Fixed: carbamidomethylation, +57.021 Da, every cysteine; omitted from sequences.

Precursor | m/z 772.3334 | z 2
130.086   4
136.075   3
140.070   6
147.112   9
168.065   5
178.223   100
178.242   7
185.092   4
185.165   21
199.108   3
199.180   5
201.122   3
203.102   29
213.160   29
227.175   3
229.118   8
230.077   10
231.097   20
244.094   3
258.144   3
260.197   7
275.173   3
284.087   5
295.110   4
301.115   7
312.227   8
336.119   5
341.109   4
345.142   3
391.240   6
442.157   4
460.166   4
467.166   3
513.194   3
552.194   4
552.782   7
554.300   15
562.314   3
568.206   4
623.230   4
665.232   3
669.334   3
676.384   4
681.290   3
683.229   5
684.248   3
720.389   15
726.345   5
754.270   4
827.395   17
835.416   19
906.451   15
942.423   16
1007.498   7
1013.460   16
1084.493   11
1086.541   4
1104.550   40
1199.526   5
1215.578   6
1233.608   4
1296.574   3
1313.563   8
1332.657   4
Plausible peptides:
  TENDAADTGDYMIK | 99%
Molecular formula: C63H98N16O27S
Precursor mass error: +0.9 ppm
Explained intensity: 34%
Cleavages seen: 12 of 13
Order taken from the database: T1-E2
What each peak is:
130.086   4 = y1-NH3
136.075   3 = imm Y
140.070   6 = ?
147.112   9 = y1
168.065   5 = ?
178.223   100 = ?
178.242   7 = ?
185.092   4 = ?
185.165   21 = ?
199.108   3 = ?
199.180   5 = ?
201.122   3 = ?
203.102   29 = a2
213.160   29 = ?
227.175   3 = ?
229.118   8 = ?
230.077   10 = ?
231.097   20 = b2
244.094   3 = ?
258.144   3 = ?
260.197   7 = y2
275.173   3 = ?
284.087   5 = ?
295.110   4 = ?
301.115   7 = internal NDA
312.227   8 = ?
336.119   5 = internal GDY
341.109   4 = ?
345.142   3 = b3
391.240   6 = y3
442.157   4 = b4-H2O
460.166   4 = b4
467.166   3 = ?
513.194   3 = b5-H2O
552.194   4 = ?
552.782   7 = ?
554.300   15 = y4
562.314   3 = ?
568.206   4 = ?
623.230   4 = ?
665.232   3 = ?
669.334   3 = y5
676.384   4 = ?
681.290   3 = ?
683.229   5 = ?
684.248   3 = ?
720.389   15 = ?
726.345   5 = y6
754.270   4 = ?
827.395   17 = y7
835.416   19 = ?
906.451   15 = ?
942.423   16 = y8
1007.498   7 = ?
1013.460   16 = y9
1084.493   11 = y10
1086.541   4 = ?
1104.550   40 = ?
1199.526   5 = y11
1215.578   6 = ?
1233.608   4 = ?
1296.574   3 = ?
1313.563   8 = y12
1332.657   4 = ?

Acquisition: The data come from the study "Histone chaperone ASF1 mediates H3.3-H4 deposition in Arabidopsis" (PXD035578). The sample material stems from Arabidopsis thaliana. Conditions of this sample: strain: Col-0; method: IP-MS, 140 min gradient, Orbitrap. Protease used: trypsin. Fragmentation by HCD.